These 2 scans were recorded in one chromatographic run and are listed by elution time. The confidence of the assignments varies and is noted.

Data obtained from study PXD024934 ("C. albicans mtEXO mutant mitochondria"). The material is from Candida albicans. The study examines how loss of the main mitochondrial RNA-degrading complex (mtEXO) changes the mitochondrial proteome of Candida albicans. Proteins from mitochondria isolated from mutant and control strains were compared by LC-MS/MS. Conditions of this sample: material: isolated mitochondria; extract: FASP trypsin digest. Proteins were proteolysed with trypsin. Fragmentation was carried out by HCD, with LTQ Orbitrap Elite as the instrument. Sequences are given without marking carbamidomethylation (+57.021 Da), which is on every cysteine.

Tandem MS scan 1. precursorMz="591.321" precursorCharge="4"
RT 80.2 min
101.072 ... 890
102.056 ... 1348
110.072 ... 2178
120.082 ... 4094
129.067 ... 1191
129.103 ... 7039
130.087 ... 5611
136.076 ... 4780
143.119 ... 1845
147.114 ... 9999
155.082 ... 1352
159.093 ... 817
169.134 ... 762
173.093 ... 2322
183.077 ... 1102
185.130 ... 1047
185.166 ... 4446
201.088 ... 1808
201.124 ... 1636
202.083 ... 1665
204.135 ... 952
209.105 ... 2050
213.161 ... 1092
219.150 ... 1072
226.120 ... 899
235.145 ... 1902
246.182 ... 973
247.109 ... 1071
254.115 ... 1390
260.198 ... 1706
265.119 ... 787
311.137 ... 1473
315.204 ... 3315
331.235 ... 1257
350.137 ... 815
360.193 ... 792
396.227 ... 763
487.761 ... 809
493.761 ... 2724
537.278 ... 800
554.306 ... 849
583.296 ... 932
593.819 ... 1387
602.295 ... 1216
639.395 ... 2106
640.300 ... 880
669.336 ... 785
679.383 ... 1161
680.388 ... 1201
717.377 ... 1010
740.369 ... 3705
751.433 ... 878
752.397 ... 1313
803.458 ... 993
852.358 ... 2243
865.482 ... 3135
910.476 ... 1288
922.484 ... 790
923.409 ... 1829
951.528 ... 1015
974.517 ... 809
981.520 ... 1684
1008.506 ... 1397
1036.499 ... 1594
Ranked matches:
#1 LVAHNYKDVLEQTDKDVFVK via the M+1 peak: 0.45
#2 other: 0.55
Assignments: 147.114 y1, 246.182 y2, 951.528 y8, 213.161 b2, 129.103 y1-H2O, 130.087 y1-NH3, 185.166 a2, 101.072 imm. Q, 102.056 imm. E, 110.072 imm. H, 120.082 imm. F, 136.076 imm. Y

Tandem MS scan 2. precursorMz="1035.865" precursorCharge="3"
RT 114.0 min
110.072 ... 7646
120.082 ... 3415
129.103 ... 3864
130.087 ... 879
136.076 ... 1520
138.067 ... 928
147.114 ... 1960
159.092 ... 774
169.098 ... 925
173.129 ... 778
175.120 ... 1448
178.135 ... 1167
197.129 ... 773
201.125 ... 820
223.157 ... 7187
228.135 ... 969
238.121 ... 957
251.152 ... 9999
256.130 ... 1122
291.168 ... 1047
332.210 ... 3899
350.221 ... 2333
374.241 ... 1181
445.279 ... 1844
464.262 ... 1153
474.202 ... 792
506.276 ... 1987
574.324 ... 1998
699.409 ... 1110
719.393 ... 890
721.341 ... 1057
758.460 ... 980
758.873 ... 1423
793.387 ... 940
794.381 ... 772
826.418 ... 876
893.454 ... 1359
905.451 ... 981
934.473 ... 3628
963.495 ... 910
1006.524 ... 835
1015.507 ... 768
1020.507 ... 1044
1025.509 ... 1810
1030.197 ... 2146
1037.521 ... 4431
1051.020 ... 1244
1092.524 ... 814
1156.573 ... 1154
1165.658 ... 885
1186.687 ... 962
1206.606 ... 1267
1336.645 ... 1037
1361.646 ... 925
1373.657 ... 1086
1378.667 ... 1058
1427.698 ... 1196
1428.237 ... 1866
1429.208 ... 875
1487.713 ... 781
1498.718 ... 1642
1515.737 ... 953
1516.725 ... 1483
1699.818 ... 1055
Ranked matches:
#1 HLVNNN[Deamidated]TVIAASGNFDHDKLADAIEANLK: 0.45
#2 HLVNN[Deamidated]NTVIAASGNFDHDKLADAIEANLK: 0.35
#3 HLVN[Deamidated]NNTVIAASGNFDHDKLADAIEANLK: 0.05
#4 other: 0.15
These differ only in where the modification sits.
Assignments (top candidate): 147.114 y1, 374.241 y3, 445.279 y4, 574.324 y5, 719.393 y13(2+), 1378.667 y26(2+), 1428.237 y27(2+), 251.152 b2, 350.221 b3, 464.262 b4, 794.381 b7, 893.454 b8, 1006.524 b9, 129.103 y1-H2O, 130.087 y1-NH3, 332.210 b3-H2O, 223.157 a2, 1030.197 precursor-NH3(3+), 173.129 int TV-CO, 201.125 int TV, 228.135 int NL, 110.072 imm. H, 120.082 imm. F